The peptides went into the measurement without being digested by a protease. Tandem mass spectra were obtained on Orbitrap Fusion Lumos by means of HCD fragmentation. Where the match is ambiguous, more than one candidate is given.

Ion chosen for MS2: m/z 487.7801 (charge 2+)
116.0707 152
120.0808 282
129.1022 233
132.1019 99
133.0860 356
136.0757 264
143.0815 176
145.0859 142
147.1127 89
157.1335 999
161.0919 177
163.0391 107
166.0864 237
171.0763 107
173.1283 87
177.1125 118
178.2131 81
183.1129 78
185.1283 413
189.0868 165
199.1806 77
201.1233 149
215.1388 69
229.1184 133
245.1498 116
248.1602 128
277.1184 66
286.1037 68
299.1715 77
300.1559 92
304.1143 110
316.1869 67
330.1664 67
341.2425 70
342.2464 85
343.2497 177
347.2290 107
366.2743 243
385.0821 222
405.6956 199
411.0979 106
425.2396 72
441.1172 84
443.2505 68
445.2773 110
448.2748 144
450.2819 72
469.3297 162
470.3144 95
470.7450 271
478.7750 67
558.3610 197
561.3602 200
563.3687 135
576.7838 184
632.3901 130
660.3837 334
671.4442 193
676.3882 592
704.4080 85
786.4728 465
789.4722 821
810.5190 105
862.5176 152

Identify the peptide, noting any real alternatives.
STDLLNALK (0.99)

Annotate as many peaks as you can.
129.1022 y1-H2O
147.1127 y1
161.0919 a2
171.0763 b2-H2O
189.0868 b2
286.1037 b3-H2O
304.1143 b3
445.2773 y4
478.7750 parent-H2O++
558.3610 y5
671.4442 y6
786.4728 y7

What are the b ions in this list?
b2 and b3.

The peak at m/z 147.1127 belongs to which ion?
Assignment for m/z 147.1127: y1, i.e. the last residue (K), charge 1+.

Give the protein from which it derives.
UDP-glucuronosyltransferase 2B10 (UGT2B10, P36537), residues 421 to 429 (not unique: other genes encoding it, 4).